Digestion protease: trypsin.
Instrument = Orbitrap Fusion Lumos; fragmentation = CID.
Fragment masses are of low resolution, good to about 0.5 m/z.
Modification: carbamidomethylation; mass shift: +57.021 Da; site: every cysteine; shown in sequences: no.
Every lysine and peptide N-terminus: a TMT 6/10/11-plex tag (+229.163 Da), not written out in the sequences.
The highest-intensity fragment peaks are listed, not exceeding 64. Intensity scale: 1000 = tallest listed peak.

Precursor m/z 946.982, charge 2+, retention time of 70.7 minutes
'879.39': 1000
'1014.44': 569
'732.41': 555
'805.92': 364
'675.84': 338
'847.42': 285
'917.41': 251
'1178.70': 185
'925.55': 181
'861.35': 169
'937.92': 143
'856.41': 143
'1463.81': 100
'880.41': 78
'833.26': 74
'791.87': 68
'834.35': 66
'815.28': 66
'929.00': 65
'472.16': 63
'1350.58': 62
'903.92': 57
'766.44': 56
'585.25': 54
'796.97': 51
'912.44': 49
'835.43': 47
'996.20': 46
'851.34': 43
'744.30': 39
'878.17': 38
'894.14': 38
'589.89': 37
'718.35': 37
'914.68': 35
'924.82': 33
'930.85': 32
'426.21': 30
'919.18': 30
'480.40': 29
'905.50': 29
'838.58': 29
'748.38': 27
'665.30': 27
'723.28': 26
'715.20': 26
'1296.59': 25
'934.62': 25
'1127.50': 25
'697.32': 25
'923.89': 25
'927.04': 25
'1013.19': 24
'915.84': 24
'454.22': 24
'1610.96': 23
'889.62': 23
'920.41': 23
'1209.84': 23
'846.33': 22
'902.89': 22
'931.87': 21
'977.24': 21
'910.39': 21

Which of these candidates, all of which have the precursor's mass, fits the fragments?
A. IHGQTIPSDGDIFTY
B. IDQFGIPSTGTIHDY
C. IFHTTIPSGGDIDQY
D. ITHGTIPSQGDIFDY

A = IHGQTIPSDGDIFTY. The b and y ions that match come to 17 for A, 4 for B, 1 for C and 1 for D.

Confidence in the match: 99%
Fragment matches:
879.39,b6
1014.44,y9
732.41,b12²⁺
805.92,b13²⁺
675.84,b11²⁺
847.42,b14-H2O²⁺
917.41,y8
1178.70,b9
861.35,b6-H2O
937.92,precursor-H2O²⁺
856.41,b14²⁺
1463.81,b12
880.41,b6 13C
1350.58,b11
766.44,b5
480.40,b2
748.38,b5-H2O
665.30,b4
715.20,y6
1127.50,y10
697.32,y6-H2O
1610.96,b13